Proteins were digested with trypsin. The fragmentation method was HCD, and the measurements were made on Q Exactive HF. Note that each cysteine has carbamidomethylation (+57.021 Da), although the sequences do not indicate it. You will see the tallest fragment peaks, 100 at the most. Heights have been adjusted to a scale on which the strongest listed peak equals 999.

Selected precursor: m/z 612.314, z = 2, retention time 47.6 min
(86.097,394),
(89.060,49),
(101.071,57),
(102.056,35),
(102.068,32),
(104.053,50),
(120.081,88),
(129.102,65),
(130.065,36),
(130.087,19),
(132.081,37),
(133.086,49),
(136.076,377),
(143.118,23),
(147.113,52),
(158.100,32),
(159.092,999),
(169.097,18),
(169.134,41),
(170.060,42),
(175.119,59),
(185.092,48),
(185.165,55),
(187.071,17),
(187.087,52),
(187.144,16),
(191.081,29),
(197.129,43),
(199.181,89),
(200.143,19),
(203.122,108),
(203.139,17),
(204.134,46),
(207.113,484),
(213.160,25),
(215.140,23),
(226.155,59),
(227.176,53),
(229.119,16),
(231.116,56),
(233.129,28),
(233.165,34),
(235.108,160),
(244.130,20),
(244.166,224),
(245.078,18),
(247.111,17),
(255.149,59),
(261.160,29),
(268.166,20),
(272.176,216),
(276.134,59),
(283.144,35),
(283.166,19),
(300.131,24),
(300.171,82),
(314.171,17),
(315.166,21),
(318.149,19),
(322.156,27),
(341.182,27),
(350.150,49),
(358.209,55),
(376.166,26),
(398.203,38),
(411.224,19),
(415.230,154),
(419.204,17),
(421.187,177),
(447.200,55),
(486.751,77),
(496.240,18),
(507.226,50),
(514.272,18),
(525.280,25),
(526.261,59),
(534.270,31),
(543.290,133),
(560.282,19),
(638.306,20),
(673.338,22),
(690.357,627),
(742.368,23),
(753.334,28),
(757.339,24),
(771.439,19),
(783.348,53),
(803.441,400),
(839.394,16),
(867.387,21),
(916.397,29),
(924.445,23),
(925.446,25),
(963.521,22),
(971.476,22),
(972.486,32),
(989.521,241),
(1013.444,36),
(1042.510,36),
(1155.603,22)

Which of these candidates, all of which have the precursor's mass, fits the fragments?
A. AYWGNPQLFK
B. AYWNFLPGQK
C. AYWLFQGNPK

It's C: AYWLFQGNPK. Count the b and y ions that match: 5 for A, 5 for B and 11 for C.

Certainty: 0.99
Peak assignments: 159.092 = imm W; 690.357 = y6; 207.113 = a2; 803.441 = y7; 86.097 = imm L/I; 136.076 = imm Y; 989.521 = y8; 244.166 = y2; 272.176 = WL-CO internal; 421.187 = b3; 235.108 = b2; 415.230 = y4; 543.290 = y5; 120.081 = imm F; 300.171 = WL internal; 486.751 = y8-NH3^2; 129.102 = y1-H2O; 526.261 = y5-NH3; 276.134 = FQ internal; 226.155 = y2-H2O; 101.071 = imm Q; 358.209 = y3; 447.200 = FQGN internal; 147.113 = y1; 350.150 = YW internal; 398.203 = y4-NH3; 233.165 = LF-CO internal; 972.486 = y8-NH3; 534.270 = b4; 261.160 = LF internal; 341.182 = y3-NH3; 322.156 = YW-CO internal; 300.131 = QGN internal; 130.087 = y1-NH3